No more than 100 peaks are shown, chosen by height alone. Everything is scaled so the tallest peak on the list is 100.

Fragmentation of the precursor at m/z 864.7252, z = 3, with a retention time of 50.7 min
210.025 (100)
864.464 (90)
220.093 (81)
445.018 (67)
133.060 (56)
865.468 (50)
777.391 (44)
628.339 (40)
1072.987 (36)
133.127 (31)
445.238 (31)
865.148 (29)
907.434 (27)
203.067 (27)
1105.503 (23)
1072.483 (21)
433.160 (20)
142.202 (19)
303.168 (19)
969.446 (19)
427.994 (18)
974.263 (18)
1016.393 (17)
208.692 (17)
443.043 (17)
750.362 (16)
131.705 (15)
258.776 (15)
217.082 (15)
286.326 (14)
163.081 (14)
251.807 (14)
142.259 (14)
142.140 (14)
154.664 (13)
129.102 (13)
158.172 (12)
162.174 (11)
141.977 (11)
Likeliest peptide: ESDTK[Label:2H(4)]NEVNGTSEDIK[Label:2H(4)]SEGDTQSN, probability 90%
PTMs: a SILAC label on K5 and a SILAC label on K16
Formula: C100H154[2H]8N30O50
Calculated monoisotopic mass: 2591.1558 Da
Mass error: -0.8 ppm
Bond coverage: 7 of 23
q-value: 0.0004
Species: Homo sapiens
Observed mass: 2591.154 Da
Fragment assignments:
133.060	y1
203.067	y2-17
217.082	b2
220.093	y2
433.160	b4
907.434	b8
969.446	y9
1072.483	b20(2+)
1072.987	b20(2+) 13C

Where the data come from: The specimen is from Homo sapiens. The study captures proteins bound to CGG repeat RNA inside cells to find regulators of repeat-associated non-AUG (RAN) translation in FXTAS. HEK293T cells were SILAC-labelled, with light cells expressing a PP7-tagged AUG-nLuc control RNA, medium cells a CGG100 repeat RNA and heavy cells a GGGGCC70 repeat RNA. Tagged RNAs were pulled down via FLAG-tagged PP7 coat protein under basal conditions or after thapsigargin-induced stress, in two independent experiments. Conditions of this sample: strain: HEK293T; material: cells; extract: FLAG pull-down of PP7-tagged RNA. Proteolysis: trypsin. Recorded with HCD fragmentation (instrument: Orbitrap Fusion).